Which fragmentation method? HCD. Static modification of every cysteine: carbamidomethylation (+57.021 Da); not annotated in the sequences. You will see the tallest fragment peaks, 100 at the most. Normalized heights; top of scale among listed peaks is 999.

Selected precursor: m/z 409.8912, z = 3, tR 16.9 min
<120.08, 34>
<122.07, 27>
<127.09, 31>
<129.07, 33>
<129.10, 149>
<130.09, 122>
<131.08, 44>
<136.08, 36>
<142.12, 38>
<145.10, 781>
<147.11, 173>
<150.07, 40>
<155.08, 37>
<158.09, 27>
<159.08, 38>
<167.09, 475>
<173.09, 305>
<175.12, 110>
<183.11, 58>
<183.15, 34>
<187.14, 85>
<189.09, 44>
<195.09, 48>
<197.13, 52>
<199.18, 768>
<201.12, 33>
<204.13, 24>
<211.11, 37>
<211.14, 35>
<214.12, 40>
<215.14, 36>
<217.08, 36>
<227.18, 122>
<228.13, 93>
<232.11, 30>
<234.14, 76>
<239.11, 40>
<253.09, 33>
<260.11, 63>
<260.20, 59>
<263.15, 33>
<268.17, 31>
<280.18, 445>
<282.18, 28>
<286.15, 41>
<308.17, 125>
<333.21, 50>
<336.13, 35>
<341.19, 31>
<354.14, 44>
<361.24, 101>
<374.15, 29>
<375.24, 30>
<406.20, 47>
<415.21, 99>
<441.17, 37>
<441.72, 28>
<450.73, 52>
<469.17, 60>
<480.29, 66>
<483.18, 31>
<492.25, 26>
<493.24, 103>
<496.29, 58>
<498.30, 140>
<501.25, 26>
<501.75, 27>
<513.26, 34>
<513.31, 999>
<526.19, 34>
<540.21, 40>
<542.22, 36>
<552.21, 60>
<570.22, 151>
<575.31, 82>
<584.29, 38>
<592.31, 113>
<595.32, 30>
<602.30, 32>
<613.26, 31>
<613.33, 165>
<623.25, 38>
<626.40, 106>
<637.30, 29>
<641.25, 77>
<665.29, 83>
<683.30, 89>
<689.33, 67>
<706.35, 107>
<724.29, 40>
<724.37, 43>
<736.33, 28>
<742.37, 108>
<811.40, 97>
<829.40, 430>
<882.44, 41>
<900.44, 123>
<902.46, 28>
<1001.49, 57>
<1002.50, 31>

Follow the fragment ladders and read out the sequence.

A precursor at m/z 409.8912 with charge 3+ means a neutral mass of 1226.652 Da.

y series from the C-terminal end, starting value H2O + H+ (19.018):
y1 147.11: +128.09 = K
y2 260.20: +113.09 = L/I
y3 361.24: +101.04 = T
y4 498.30: +137.06 = H
y5 613.33: +115.03 = D
y6 742.37: +129.04 = E
y7 829.40: +87.03 = S
y8 900.44: +71.04 = A
y9 1001.49: +101.05 = T
The last y ion falls 226.17 short of MH+, which corresponds to possibly L/I + L/I

Result: <226.17>TASEDHTLK, incomplete where a mass is shown. Leu and Ile weigh the same, so both are written L.

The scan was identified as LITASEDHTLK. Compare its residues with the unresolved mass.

226.17 = LI (calculated 226.168)
The whole peptide comes to 1226.651 Da, against 1226.652 measured.

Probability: 0.99
Peak identities: 129.10 = y1-H2O, 130.09 = y1-NH3, 147.11 = y1, 199.18 = a2, 227.18 = b2, 260.20 = y2, 336.13 = internal DHT-H2O, 354.14 = internal DHT, 361.24 = y3, 406.20 = y7-H2O²⁺, 415.21 = y7²⁺, 441.72 = y8-H2O²⁺, 450.73 = y8²⁺, 469.17 = internal SEDH, 480.29 = y4-H2O, 483.18 = internal EDHT, 492.25 = y9-H2O²⁺, 498.30 = y4, 501.25 = y9²⁺, 501.75 = y9²⁺ iso1, 595.32 = y5-H2O, 613.33 = y5, 742.37 = y6, 811.40 = y7-H2O, 829.40 = y7, 900.44 = y8, 1001.49 = y9